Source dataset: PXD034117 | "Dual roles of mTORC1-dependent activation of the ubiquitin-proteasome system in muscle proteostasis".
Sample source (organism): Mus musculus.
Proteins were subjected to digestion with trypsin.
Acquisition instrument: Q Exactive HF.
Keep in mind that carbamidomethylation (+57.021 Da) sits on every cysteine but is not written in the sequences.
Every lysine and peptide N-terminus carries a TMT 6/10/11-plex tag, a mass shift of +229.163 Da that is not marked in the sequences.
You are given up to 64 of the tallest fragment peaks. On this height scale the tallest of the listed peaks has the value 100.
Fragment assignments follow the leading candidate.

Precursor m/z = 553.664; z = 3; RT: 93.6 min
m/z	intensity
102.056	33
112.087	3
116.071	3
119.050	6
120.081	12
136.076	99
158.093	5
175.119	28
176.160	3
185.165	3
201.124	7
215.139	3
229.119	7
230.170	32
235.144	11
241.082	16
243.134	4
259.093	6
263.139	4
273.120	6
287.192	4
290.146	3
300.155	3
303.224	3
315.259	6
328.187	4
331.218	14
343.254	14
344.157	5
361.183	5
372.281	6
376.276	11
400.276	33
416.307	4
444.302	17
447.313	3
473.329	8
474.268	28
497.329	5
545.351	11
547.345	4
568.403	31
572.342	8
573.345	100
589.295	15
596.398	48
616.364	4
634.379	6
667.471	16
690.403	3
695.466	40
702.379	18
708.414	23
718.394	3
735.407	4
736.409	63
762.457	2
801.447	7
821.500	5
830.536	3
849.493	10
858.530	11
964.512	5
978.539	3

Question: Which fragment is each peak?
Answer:
  112.087 Imm-R-NH3
  136.076 Imm-Y
  158.093 y1-NH3
  175.119 y1
  201.124 LD-CO internal
  229.119 LD internal
  230.170 intact tag
  235.144 VY-CO internal
  263.139 VY internal
  273.120 y2-NH3
  290.146 y2
  300.155 DLA internal
  315.259 a1
  328.187 VLD internal
  343.254 b1
  344.157 y3-NH3
  361.183 y3
  372.281 a2
  400.276 b2
  474.268 y4
  497.329 b3
  568.403 a4
  589.295 y5
  596.398 b4
  667.471 a5
  695.466 b5
  702.379 y6
  801.447 y7
  830.536 a6
  858.530 b6
  964.512 y8

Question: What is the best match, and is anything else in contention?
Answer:
1) LGPVVYVLDLADR (secure)

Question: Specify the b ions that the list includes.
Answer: b1, b2, b3, b4, b5 and b6.

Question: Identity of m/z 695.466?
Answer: m/z 695.466: b5, the first 5 residues (LGPVV), charge 1+.

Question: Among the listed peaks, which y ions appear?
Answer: y1, y2, y3, y4, y5, y6, y7 and y8.